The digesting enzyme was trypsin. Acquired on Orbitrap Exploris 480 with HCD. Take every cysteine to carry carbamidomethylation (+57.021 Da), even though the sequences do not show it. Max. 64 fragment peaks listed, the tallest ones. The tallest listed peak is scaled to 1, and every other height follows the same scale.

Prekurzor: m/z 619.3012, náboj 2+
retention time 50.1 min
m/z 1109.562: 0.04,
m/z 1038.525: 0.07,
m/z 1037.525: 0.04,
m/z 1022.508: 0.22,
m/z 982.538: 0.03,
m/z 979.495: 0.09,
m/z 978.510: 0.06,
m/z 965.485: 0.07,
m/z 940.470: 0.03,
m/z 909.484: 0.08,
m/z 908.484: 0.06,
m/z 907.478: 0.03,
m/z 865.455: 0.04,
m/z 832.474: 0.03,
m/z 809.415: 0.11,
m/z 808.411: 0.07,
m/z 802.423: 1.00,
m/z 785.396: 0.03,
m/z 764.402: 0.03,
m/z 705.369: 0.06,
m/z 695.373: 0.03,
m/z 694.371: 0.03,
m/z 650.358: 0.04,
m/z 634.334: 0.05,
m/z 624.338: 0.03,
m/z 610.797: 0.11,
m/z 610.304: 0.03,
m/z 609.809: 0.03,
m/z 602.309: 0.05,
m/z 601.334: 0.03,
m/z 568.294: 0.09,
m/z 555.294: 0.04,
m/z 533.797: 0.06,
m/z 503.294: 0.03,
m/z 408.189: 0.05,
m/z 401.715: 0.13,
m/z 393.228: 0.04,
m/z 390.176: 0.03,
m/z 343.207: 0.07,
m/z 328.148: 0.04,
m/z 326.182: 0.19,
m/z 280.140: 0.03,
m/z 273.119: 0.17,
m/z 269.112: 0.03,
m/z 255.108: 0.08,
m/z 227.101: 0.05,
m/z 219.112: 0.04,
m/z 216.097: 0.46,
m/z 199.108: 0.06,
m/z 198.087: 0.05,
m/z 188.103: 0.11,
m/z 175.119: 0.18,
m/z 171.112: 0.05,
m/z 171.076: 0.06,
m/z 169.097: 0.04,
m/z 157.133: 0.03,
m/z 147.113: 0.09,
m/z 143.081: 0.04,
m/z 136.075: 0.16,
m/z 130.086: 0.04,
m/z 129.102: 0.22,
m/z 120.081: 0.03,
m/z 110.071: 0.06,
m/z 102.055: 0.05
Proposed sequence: NTGYPASQMIR
How sure: 99%
Modified residues: none
Elemental formula: C52H84N16O17S
Error: -3.4 ppm
Share of listed intensity explained: 51%
Measured neutral mass: 1236.588 Da
Peak labels: Imm-Y (136.08); int(PA) (169.10); y1+ (175.12); a2+ (188.10); b2-H2O+ (198.09); b2+ (216.10); b3-H2O+ (255.11); b3+ (273.12); y7++ (401.72); y5+ (634.33); y6+ (705.37); y7-NH3+ (785.40); y7+ (802.42); y8+ (965.49); y9+ (1022.51)